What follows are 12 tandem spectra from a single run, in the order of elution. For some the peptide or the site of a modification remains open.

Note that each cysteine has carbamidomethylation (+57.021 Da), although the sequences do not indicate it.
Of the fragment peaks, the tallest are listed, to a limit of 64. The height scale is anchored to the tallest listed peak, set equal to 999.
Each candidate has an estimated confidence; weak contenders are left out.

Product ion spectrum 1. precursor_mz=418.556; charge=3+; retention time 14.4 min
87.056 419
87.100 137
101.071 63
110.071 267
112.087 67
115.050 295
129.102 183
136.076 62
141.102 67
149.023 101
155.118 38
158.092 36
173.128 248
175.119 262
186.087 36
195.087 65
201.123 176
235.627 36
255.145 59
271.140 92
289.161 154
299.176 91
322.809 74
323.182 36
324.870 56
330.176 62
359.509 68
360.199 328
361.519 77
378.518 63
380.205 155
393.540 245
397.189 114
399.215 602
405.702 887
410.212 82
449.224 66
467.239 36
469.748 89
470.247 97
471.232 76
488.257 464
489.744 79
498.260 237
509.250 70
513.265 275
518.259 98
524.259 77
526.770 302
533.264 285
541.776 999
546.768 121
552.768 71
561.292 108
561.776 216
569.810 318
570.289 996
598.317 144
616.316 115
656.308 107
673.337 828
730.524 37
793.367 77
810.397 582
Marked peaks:
m/z 175.12: y1
m/z 289.16: y2
m/z 360.20: y3
m/z 488.26: y4
m/z 616.32: y5
m/z 673.34: y6
m/z 810.40: y7
m/z 405.70: y7^2+
m/z 526.77: y8^2+
m/z 570.29: y9^2+
m/z 201.12: b2
m/z 158.09: y1-NH3
m/z 470.25: y4-H2O
m/z 471.23: y4-NH3
m/z 656.31: y6-NH3
m/z 793.37: y7-NH3
m/z 397.19: y7-NH3^2+
m/z 518.26: y8-NH3^2+
m/z 561.78: y9-NH3^2+
m/z 173.13: a2
m/z 186.09: internal-GQ
m/z 195.09: internal-HG
m/z 330.18: internal-SK(gg)
m/z 380.21: internal-K(gg)H
m/z 449.22: internal-SK(gg)H-H2O
m/z 467.24: internal-SK(gg)H
m/z 524.26: internal-SK(gg)HG
m/z 87.06: imm N
m/z 101.07: imm Q
m/z 110.07: imm H
m/z 112.09: imm R-NH3
Best hit: LSK(gg)HGQQANR at M+1 (99%)
Elemental formula: C50H85N21O17
Matched intensity: 59%
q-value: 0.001
From protein: Amyloid protein-binding protein 2 (Appbp2, Q9DAX9)
Residues: 196-205
Organism: Mus musculus

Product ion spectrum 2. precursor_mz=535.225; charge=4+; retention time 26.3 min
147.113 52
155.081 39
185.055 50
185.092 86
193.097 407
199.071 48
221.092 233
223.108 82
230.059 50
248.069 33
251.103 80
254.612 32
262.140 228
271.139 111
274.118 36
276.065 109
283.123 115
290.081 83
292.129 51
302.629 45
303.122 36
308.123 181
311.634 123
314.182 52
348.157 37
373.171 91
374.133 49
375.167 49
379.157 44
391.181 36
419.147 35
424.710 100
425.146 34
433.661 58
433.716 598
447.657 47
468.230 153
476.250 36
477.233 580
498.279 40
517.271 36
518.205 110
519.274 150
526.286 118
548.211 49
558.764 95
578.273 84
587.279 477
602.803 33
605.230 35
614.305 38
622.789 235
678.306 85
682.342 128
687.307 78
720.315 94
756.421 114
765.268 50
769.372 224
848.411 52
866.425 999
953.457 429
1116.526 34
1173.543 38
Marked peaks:
m/z 147.11: y1
m/z 262.14: y2
m/z 391.18: y3
m/z 519.27: y4
m/z 682.34: y5
m/z 769.37: y6
m/z 866.43: y7
m/z 433.72: y7^2+
m/z 953.46: y8
m/z 477.23: y8^2+
m/z 1116.53: y9
m/z 558.76: y9^2+
m/z 1173.54: y10
m/z 587.28: y10^2+
m/z 622.79: y11^2+
m/z 687.31: y12^2+
m/z 276.07: b2
m/z 518.21: b3
m/z 605.23: b4
m/z 303.12: b4^2+
m/z 765.27: b5
m/z 447.66: b6^2+
m/z 373.17: y3-H2O
m/z 848.41: y7-H2O
m/z 424.71: y7-H2O^2+
m/z 468.23: y8-H2O^2+
m/z 578.27: y10-H2O^2+
m/z 678.31: y12-H2O^2+
m/z 374.13: b5-H2O^2+
m/z 248.07: a2
m/z 185.09: internal-SP
m/z 193.10: internal-GY-CO
m/z 221.09: internal-GY
m/z 223.11: internal-YS-CO
m/z 251.10: internal-YS
m/z 290.08: internal-CE
m/z 292.13: internal-AGY
m/z 308.12: internal-GYS
m/z 348.16: internal-YSP
m/z 476.25: internal-PSYK
m/z 720.32: internal-PSYKED
Best hit: CN(deam)K(gg)SCEAGYSPSYKEDK (90%)
Elemental formula: C87H132N24O35S2
Matched intensity: 83%
From protein: Cathepsin B (Ctsb, P10605)
Residues: 207-223
Organism: Mus musculus

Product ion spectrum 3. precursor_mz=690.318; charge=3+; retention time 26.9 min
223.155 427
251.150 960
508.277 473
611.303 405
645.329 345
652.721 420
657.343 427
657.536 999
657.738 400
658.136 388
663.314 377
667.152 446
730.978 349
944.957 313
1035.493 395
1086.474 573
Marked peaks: none made
Best hit: no peptide assigned

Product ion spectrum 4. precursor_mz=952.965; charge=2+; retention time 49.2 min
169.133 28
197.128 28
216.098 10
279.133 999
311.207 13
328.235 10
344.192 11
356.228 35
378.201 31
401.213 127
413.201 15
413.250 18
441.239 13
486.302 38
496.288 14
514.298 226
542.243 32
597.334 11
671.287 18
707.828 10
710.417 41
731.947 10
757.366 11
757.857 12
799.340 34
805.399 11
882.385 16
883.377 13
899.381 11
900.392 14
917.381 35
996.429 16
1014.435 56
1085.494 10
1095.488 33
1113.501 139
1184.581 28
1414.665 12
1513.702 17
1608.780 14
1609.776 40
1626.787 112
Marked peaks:
m/z 279.13: y2
m/z 378.20: y3
m/z 401.21: b3
m/z 514.30: b4
m/z 710.42: b6
m/z 1184.58: b10
m/z 1626.79: b14
m/z 496.29: b4-H2O
m/z 1608.78: b14-H2O
m/z 1609.78: b14-NH3
m/z 486.30: a4
m/z 169.13: internal-PV-CO
m/z 197.13: internal-PV
m/z 216.10: internal-TN
m/z 328.24: internal-K(gg)I-CO
m/z 356.23: internal-K(gg)I
m/z 413.20: internal-PVTD
m/z 413.25: internal-GK(gg)I
m/z 542.24: internal-PVTDE
m/z 671.29: internal-PVTDEE
Best hit: TGK(gg)IPVTDEEQTNVPY (90%)
Elemental formula: C82H129N21O31
Matched intensity: 79%
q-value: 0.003
From protein: Thioredoxin reductase 1, cytoplasmic (Txnrd1, Q9JMH6)
Residues: 427-442
Organism: Mus musculus

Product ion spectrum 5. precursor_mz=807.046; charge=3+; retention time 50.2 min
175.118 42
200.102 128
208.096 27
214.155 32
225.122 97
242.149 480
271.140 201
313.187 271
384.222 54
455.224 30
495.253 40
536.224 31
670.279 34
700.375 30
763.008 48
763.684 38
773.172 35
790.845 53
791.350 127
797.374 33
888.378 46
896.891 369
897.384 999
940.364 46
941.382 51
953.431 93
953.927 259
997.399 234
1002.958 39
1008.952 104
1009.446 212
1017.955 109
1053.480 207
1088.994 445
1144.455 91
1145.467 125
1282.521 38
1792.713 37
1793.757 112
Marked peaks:
m/z 175.12: y1
m/z 536.22: y4
m/z 940.36: y7
m/z 997.40: y8
m/z 1144.46: y9
m/z 790.85: y12^2+
m/z 896.89: y14^2+
m/z 953.43: y15^2+
m/z 1017.96: y16^2+
m/z 1053.48: y17^2+
m/z 1088.99: y18^2+
m/z 242.15: b2
m/z 313.19: b3
m/z 384.22: b4
m/z 888.38: y14-NH3^2+
m/z 1008.95: y16-H2O^2+
m/z 1009.45: y16-NH3^2+
m/z 225.12: b2-NH3
m/z 495.25: b5-H2O
m/z 214.16: a2
m/z 200.10: internal-QA
m/z 271.14: internal-QAA
m/z 455.22: internal-PDK(gg)
m/z 791.35: y12^2+ isotope
m/z 953.93: y15^2+ isotope
m/z 1145.47: y9 isotope
Best hit: LQAAQ(deam)LPDK(gg)GHFGPCFSCNR at M+1 (85%); alternatively LQAAQLPDK(gg)GHFGPCFSCNR at M+2 (5%)
Deamidation and a 13C precursor both add about 1 Da.
Elemental formula: C103H156N32O32S2
Matched intensity: 72%
From protein: Macrosialin (Cd68, P31996)
Residues: 269-288
Organism: Mus musculus

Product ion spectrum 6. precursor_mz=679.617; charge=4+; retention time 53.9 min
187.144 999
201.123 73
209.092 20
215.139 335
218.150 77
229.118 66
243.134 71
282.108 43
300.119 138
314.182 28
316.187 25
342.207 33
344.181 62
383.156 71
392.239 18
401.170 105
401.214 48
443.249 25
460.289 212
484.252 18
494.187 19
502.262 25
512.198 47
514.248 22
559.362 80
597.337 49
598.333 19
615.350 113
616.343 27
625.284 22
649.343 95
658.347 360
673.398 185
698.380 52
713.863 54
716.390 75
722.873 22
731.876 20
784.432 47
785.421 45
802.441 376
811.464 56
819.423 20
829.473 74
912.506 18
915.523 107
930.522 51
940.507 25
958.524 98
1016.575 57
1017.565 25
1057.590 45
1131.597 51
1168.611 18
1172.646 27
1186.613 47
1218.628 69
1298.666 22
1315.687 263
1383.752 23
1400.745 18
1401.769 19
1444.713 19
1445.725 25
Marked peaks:
m/z 218.15: y2
m/z 460.29: y3
m/z 559.36: y4
m/z 673.40: y5
m/z 802.44: y6
m/z 915.52: y7
m/z 1016.58: y8
m/z 1131.60: y9
m/z 1218.63: y10
m/z 1315.69: y11
m/z 658.35: y11^2+
m/z 1444.71: y12
m/z 722.87: y12^2+
m/z 215.14: b2
m/z 316.19: b3
m/z 615.35: b5
m/z 716.39: b6
m/z 829.47: b7
m/z 930.52: b8
m/z 1172.65: b10
m/z 1400.75: b12
m/z 201.12: y2-NH3
m/z 784.43: y6-H2O
m/z 785.42: y6-NH3
m/z 1298.67: y11-NH3
m/z 649.34: y11-H2O^2+
m/z 713.86: y12-H2O^2+
m/z 597.34: b5-H2O
m/z 698.38: b6-H2O
m/z 811.46: b7-H2O
m/z 912.51: b8-H2O
m/z 1383.75: b12-NH3
m/z 187.14: a2
m/z 229.12: internal-EV
m/z 243.13: internal-LE
m/z 282.11: internal-PSD-H2O
m/z 300.12: internal-PSD
m/z 314.18: internal-K(gg)A
m/z 344.18: internal-TLE
m/z 401.17: internal-PSDT
m/z 401.21: internal-TGK(gg)
m/z 443.25: internal-TLEV
m/z 502.26: internal-TGK(gg)T
m/z 514.25: internal-PSDTI
m/z 1445.73: y12 isotope
Best hit: TLTGK(gg)TITLEVEPSDTIENVK(gg)AK (90%)
Elemental formula: C116H199N31O43
Matched intensity: 89%
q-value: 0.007

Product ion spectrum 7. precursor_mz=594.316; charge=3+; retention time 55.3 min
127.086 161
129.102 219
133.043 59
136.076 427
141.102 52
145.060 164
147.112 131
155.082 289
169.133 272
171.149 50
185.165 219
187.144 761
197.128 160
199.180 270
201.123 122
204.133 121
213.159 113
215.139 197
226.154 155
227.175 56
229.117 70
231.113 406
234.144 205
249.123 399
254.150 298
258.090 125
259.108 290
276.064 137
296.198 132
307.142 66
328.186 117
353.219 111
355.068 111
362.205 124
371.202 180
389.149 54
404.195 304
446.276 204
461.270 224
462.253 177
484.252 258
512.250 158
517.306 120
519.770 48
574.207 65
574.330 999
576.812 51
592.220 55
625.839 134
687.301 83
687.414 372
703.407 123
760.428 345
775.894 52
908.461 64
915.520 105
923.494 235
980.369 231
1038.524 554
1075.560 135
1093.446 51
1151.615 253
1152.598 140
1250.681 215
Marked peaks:
m/z 147.11: y1
m/z 234.14: y2
m/z 362.21: y3
m/z 461.27: y4
m/z 703.41: y5
m/z 760.43: y6
m/z 923.49: y7
m/z 462.25: y7^2+
m/z 1038.52: y8
m/z 519.77: y8^2+
m/z 1151.62: y9
m/z 1250.68: y10
m/z 625.84: y10^2+
m/z 129.10: y1-H2O
m/z 259.11: b2-H2O
m/z 512.25: b5-H2O
m/z 249.12: a2
m/z 254.15: internal-GPV
m/z 296.20: internal-PVV
m/z 328.19: internal-VID
m/z 353.22: internal-GPVV
m/z 136.08: imm Y
Best hit: EFGPVVIDYGK(gg)VQSK at M+1 (99%)
Elemental formula: C81H126N20O25
Matched intensity: 39%
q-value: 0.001
From protein: Cytoplasmic dynein 1 heavy chain 1 (Dync1h1, Q9JHU4)
Residues: 1099-1113
Organism: Mus musculus

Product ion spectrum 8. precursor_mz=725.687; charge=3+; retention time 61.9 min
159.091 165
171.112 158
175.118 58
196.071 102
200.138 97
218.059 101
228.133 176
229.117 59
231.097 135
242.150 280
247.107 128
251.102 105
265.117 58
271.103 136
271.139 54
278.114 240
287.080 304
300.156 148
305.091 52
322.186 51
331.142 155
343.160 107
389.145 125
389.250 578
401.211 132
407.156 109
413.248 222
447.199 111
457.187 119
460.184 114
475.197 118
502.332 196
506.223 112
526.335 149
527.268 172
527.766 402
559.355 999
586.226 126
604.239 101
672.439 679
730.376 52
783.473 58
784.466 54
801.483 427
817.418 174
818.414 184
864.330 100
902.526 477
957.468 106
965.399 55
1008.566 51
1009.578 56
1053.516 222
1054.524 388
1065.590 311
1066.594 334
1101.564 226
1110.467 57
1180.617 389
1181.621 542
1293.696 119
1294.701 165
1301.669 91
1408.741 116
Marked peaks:
m/z 389.25: y2
m/z 502.33: y3
m/z 559.36: y4
m/z 672.44: y5
m/z 801.48: y6
m/z 902.53: y7
m/z 1065.59: y8
m/z 1180.62: y9
m/z 1293.70: y10
m/z 305.09: b3
m/z 475.20: b5
m/z 604.24: b6
m/z 783.47: y6-H2O
m/z 287.08: b3-H2O
m/z 457.19: b5-H2O
m/z 586.23: b6-H2O
m/z 447.20: a5
m/z 171.11: internal-GL
m/z 200.14: internal-NL-CO
m/z 218.06: internal-CG
m/z 228.13: internal-NL
m/z 229.12: internal-LD
m/z 231.10: internal-TE
m/z 247.11: internal-YT-H2O
m/z 265.12: internal-YT
m/z 278.11: internal-YN
m/z 300.16: internal-GLE
m/z 331.14: internal-CGL
m/z 343.16: internal-NLD
m/z 389.15: internal-EYN-H2O
m/z 407.16: internal-EYN
m/z 413.25: internal-GLK(gg)
m/z 460.18: internal-CGLE
m/z 506.22: internal-YNLD
m/z 526.34: internal-LGLK(gg)
m/z 1066.59: y8 isotope
m/z 1181.62: y9 isotope
m/z 1294.70: y10 isotope
Best hit: GSCGLEYNLDYTELGLK(gg)K at M+1 (98%)
Elemental formula: C94H148N24O33S
Matched intensity: 71%
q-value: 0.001
From protein: Store-operated calcium entry-associated regulatory factor (Saraf, Q8R3Q0)
Residues: 129-146
Organism: Mus musculus

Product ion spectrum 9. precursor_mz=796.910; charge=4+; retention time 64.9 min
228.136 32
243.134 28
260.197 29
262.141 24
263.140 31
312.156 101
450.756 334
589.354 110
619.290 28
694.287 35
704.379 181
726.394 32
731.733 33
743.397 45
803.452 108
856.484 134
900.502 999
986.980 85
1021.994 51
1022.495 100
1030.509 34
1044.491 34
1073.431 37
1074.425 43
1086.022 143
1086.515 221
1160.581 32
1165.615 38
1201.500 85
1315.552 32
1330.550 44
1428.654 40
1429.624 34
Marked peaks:
m/z 260.20: y2
m/z 589.35: y5
m/z 704.38: y6
m/z 803.45: y7
m/z 900.50: y8
m/z 450.76: y8^2+
m/z 228.14: b2
m/z 743.40: b6
m/z 856.48: b7
m/z 1021.99: b18^2+
m/z 1086.02: b19^2+
m/z 243.13: internal-LE
m/z 312.16: internal-PVD
m/z 1022.50: b18^2+ isotope
m/z 1086.52: b19^2+ isotope
Best hit: LNSK(gg)SVILEGDQEHSYGAQIPVDLSELK at M+1 (90%)
Elemental formula: C138H223N37O49
Matched intensity: 78%
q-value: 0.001
From protein: DNA polymerase alpha subunit B (Pola2, P33611)
Residues: 265-292
Organism: Mus musculus

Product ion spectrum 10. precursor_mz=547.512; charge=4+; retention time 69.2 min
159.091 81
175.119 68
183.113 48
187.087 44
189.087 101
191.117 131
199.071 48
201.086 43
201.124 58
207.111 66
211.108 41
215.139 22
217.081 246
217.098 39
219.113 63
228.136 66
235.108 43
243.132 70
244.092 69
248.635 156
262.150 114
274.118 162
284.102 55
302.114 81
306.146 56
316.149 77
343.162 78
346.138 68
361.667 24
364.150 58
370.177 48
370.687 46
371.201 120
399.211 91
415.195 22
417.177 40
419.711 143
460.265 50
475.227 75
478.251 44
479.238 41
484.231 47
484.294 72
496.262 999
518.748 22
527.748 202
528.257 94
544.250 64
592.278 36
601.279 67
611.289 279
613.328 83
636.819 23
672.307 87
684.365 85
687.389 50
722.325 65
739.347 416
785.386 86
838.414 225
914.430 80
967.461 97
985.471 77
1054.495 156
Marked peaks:
m/z 175.12: y1
m/z 262.15: y2
m/z 399.21: y3
m/z 496.26: y4
m/z 248.64: y4^2+
m/z 611.29: y5
m/z 306.15: y5^2+
m/z 739.35: y6
m/z 370.18: y6^2+
m/z 838.41: y7
m/z 419.71: y7^2+
m/z 967.46: y8
m/z 484.23: y8^2+
m/z 1054.50: y9
m/z 527.75: y9^2+
m/z 302.11: b2
m/z 544.25: b3
m/z 601.28: b4
m/z 672.31: b5
m/z 785.39: b6
m/z 914.43: b7
m/z 985.47: b8
m/z 478.25: y4-H2O
m/z 479.24: y4-NH3
m/z 722.33: y6-NH3
m/z 361.67: y6-NH3^2+
m/z 475.23: y8-H2O^2+
m/z 518.75: y9-H2O^2+
m/z 592.28: y10-H2O^2+
m/z 284.10: b2-H2O
m/z 274.12: a2
m/z 189.09: internal-SE-CO
m/z 191.12: internal-AF-CO
m/z 199.07: internal-SE-H2O
m/z 201.09: internal-EA
m/z 207.11: internal-FS-CO
m/z 215.14: internal-LE-CO
m/z 217.08: internal-SE
m/z 217.10: internal-FS-H2O
m/z 219.11: internal-AF
m/z 228.14: internal-VQ
m/z 235.11: internal-FS
m/z 243.13: internal-LE
m/z 244.09: internal-QD
m/z 316.15: internal-SEV
m/z 343.16: internal-VQD
m/z 346.14: internal-FSE-H2O
m/z 364.15: internal-FSE
m/z 371.20: internal-K(gg)GA
m/z 159.09: imm W
Best hit: DWK(gg)GALEAFSEVQDPHSR at M+1 (99%)
Elemental formula: C95H140N28O32
Matched intensity: 88%
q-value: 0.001
From protein: Neutrophil cytosol factor 2 (Ncf2, O70145)
Residues: 21-38
Organism: Mus musculus

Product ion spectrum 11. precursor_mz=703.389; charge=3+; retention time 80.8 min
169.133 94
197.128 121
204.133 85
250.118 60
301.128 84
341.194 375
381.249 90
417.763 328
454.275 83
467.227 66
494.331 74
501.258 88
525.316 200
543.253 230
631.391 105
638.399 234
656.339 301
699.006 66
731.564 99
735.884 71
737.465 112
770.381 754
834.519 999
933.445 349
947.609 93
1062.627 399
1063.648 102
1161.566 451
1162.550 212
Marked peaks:
m/z 204.13: y2
m/z 341.19: y3
m/z 454.28: y4
m/z 525.32: y5
m/z 638.40: y6
m/z 737.47: y7
m/z 834.52: y8
m/z 417.76: y8^2+
m/z 947.61: y9
m/z 1062.63: y10
m/z 301.13: b2
m/z 543.25: b4
m/z 656.34: b5
m/z 770.38: b6
m/z 933.45: b7
m/z 467.23: b7^2+
m/z 1161.57: b9
m/z 735.88: b12^2+
m/z 169.13: internal-PV-CO
m/z 197.13: internal-PV
m/z 381.25: internal-PVLA
m/z 494.33: internal-PVLAI
m/z 631.39: internal-PVLAIH
Best hit: HYELLNYIDLPVLAIHGK (99%)
Elemental formula: C100H154N24O26
Matched intensity: 90%
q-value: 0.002
From protein: ATP-dependent RNA helicase DDX18 (Ddx18, Q8K363)
Residues: 431-448
Organism: Mus musculus

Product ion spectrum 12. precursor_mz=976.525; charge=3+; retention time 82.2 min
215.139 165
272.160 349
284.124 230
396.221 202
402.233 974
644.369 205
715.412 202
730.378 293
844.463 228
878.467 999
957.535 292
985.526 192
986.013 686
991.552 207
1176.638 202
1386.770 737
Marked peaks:
m/z 402.23: y4
m/z 644.37: y5
m/z 715.41: y6
m/z 878.47: y7
m/z 991.55: y8
m/z 1176.64: y10
m/z 1386.77: y12
m/z 986.01: y18^2+
m/z 215.14: b2
m/z 272.16: b3
m/z 844.46: b8
m/z 957.54: b9
m/z 730.38: b7-NH3
m/z 284.12: internal-PGE
m/z 396.22: internal-PLNA
Best hit: TLGITNFPIPGEPGFPLNAIYAK(gg)PASK (90%)
Elemental formula: C137H211N33O38
Matched intensity: 97%
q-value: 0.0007
From protein: Actin-related protein 2/3 complex subunit 3 (Arpc3, Q9JM76)
Residues: 97-123
Organism: Mus musculus

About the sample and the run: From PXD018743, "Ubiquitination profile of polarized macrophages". The sample was obtained from Mus musculus. Urea lysis, DTT reduction, iodoacetamide alkylation, trypsin digestion, C18 desalting, K-ε-GG antibody enrichment (PTMScan); nanoLC on 30 cm C18 column, Q Exactive Plus data-dependent top 10, positive mode. Recorded for this sample: material: macrophages; treatment: vehicle (PBS); extract: K-ε-GG ubiquitin remnant peptide enrichment. The digestion used trypsin. Fragmented by HCD.